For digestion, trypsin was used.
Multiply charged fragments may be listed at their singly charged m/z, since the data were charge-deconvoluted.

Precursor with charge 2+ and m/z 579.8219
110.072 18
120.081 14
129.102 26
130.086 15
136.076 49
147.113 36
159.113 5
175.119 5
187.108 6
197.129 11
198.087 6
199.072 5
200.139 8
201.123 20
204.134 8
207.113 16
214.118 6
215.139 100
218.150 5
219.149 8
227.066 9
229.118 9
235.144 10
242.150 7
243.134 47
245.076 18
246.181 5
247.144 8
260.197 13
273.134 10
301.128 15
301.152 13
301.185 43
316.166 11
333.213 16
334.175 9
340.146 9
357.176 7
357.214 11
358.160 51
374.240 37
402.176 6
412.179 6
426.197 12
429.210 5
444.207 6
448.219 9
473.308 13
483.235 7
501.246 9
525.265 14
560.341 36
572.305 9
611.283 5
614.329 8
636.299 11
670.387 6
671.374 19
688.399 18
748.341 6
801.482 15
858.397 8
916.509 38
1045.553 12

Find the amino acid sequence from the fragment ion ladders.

The 2+ precursor at m/z 579.8219 corresponds to a neutral mass of 1157.629 Da.

y ladder as read from the C-terminus, with water plus a proton (19.018) as the base:
y1 147.113: +128.095 = K
y2 260.197: +113.084 = L/I
y3 374.240: +114.043 = N
y4 473.308: +99.068 = V
y5 560.341: +87.033 = S
y6 688.399: +128.058 = Q
y7 801.482: +113.083 = L/I
y8 916.509: +115.027 = D
y9 1045.553: +129.044 = E
From the last y ion to the whole peptide (MH+): 113.08 = L/I

From the N-terminus, the b series, with one proton (1.007) as its origin:
b2 243.134: +242.127 = a gap that fits E + L/I, or K + N (order open)
b3 358.160: +115.026 = D

LEDLQSVNLK, calculated mass 1157.629 Da, is the peptide that was matched. Telling L from I takes more than these masses.

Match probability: 0.99
Interpreted peaks:
  147.11 y1
  260.20 y2
  374.24 y3
  473.31 y4
  560.34 y5
  688.40 y6
  801.48 y7
  916.51 y8
  1045.55 y9
  243.13 b2
  358.16 b3
  129.10 y1-H2O
  130.09 y1-NH3
  357.21 y3-NH3
  670.39 y6-H2O
  671.37 y6-NH3
  215.14 a2
  159.11 int. SV-CO
  187.11 int. SV
  201.12 int. DL-CO
  214.12 int. VN
  227.07 int. ED-H2O
  229.12 int. DL
  242.15 int. LQ
  245.08 int. ED
  301.15 int. SVN
  357.18 int. DLQ
  429.21 int. QSVN
  444.21 int. DLQS